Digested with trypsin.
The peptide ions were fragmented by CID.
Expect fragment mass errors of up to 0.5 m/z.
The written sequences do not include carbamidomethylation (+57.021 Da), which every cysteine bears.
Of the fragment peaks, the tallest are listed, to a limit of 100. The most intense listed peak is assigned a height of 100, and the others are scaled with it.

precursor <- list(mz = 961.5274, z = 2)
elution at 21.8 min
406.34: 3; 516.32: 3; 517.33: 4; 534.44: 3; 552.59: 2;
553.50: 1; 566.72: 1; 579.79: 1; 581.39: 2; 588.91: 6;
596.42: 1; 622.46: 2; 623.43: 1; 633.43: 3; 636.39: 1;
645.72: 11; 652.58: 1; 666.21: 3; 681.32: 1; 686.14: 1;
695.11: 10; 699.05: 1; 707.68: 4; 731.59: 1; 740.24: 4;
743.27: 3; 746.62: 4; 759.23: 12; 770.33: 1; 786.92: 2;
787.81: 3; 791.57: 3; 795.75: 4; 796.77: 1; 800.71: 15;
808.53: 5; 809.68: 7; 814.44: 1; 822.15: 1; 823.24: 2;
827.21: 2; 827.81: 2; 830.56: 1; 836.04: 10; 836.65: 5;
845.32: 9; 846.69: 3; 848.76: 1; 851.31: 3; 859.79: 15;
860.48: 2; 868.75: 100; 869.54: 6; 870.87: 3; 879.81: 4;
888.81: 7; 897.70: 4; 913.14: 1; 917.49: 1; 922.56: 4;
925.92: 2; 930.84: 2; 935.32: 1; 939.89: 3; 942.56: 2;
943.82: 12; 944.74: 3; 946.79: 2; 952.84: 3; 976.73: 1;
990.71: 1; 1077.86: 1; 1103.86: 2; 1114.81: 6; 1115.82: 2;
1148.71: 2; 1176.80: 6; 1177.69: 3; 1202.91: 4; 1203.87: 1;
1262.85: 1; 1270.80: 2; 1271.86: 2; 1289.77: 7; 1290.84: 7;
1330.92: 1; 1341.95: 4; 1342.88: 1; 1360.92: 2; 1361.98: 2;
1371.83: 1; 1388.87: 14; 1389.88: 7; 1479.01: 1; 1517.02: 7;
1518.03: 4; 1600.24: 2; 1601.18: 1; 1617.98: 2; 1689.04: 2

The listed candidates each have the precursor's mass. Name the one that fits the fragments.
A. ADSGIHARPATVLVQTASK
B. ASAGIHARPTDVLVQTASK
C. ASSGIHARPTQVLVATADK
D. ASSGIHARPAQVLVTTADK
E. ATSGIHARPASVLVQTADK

A, sequence ADSGIHARPATVLVQTASK.

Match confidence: 99%
Peak labels:
y4	406.34
y5-H2O	516.32
y5-NH3	517.33
y5	534.44
b6	581.39
y6	633.43
b13^2	645.72
b14^2	695.11
y14^2	740.24
y7	746.62
b15^2	759.23
b8-NH3	791.57
b16-H2O^2	800.71
b8	808.53
b17-H2O^2	836.04
b17^2 or y8	845.32
y17-H2O^2	859.79
y17^2	868.75
y11	1114.81
y11 13C	1115.82
a12	1148.71
b12	1176.80
b12 13C	1177.69
y12	1270.80
b13	1289.77
b13 13C	1290.84
y13	1341.95
y13 13C	1342.88
a14	1360.92
b14	1388.87
b14 13C	1389.88
b15	1517.02
b15 13C	1518.03
b17	1689.04